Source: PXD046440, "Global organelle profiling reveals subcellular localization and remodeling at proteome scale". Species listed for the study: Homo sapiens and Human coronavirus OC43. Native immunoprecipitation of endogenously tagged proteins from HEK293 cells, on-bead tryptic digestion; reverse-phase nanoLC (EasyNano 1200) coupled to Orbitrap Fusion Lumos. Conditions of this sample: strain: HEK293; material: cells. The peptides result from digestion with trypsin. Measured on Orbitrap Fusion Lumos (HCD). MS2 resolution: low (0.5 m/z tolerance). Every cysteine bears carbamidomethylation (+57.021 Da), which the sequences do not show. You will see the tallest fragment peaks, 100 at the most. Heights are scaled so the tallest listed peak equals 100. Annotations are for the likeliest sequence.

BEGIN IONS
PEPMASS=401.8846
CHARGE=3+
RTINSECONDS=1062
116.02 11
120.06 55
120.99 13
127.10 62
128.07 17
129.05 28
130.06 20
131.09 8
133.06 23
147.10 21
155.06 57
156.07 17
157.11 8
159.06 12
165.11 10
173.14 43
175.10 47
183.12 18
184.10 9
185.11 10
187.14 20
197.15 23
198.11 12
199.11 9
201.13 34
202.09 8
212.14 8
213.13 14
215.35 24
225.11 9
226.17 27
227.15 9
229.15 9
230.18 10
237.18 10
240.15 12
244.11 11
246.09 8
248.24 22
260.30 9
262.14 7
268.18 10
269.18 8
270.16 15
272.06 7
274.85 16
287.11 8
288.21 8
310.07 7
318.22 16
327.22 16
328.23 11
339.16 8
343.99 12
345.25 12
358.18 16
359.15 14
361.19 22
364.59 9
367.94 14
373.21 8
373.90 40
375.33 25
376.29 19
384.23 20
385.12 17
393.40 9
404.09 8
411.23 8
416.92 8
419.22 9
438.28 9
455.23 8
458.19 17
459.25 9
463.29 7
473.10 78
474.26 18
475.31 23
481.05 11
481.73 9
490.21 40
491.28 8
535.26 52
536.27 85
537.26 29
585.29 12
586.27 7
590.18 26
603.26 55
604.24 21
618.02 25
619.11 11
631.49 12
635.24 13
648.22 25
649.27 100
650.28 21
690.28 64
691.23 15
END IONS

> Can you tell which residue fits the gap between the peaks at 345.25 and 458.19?
gap=112.94; residue=leucine or isoleucine (L/I); residue mass=113.08

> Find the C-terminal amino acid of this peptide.
The residue is lysine (K).

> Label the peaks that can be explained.
y_1 +K	147.10
y_2 +T	248.24
y_4 +PQ	473.10
y_6^2 +CI	373.90
b_3 +KTD	345.25
b_3^2	173.14
b_4 +I	458.19
y_4-H2O	455.23
y_4 isotope	474.26

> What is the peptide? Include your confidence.
* KTDICIPQTK [99%]

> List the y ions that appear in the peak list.
y1, y2, y4 and y6.

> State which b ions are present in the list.
b3 and b4.

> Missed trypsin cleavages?
1 skipped, after K1.